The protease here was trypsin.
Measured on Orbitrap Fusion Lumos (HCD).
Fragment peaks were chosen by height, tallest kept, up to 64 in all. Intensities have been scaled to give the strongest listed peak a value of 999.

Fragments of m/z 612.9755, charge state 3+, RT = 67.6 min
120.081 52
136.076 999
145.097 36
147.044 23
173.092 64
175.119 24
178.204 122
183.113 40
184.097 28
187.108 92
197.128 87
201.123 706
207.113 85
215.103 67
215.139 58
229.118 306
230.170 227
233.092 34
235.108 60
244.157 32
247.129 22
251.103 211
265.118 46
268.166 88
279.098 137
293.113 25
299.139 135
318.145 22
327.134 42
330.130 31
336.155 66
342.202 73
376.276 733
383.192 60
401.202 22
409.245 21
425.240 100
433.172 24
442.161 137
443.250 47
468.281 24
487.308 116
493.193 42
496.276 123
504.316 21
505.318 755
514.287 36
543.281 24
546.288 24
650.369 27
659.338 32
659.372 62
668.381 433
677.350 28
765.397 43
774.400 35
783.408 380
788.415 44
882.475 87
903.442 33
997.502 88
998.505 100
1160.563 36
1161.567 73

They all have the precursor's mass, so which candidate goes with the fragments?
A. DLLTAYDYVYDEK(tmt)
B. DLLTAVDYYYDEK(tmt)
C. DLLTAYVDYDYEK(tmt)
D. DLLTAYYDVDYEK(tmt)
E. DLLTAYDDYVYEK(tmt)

D fits best.

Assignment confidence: very high, 99%
Peak labels: 136.076 = imm(Y), 505.318 = y2, 376.276 = y1, 201.123 = a2, 668.381 = y3, 783.408 = y4, 229.118 = b2, 230.170 = intact tag, 251.103 = internal YD-CO, 279.098 = internal YD, 442.161 = internal YYD, 299.139 = internal YY-CO, 496.276 = b5-H2O, 487.308 = y2-H2O, 425.240 = b4-H2O, 998.505 = y6+i, 187.108 = internal DV-CO, 997.502 = y6, 197.128 = internal LT-H2O, 882.475 = y5, 207.113 = internal AY-CO, 342.202 = b3, 215.103 = internal DV, 336.155 = internal TAY, 173.092 = internal TA, 235.108 = internal AY, 215.139 = internal LT, 443.250 = b4, 265.118 = internal YE-CO, 765.397 = y4-H2O, 493.193 = internal YDVD, 327.134 = internal YY, 514.287 = b5, 1160.563 = y7, 145.097 = internal TA-CO, 659.338 = b6-H2O, 244.157 = y2-H2O^2, 330.130 = internal DVD, 677.350 = b6, 650.369 = y3-H2O, 293.113 = internal YE, 318.145 = internal TAY-H2O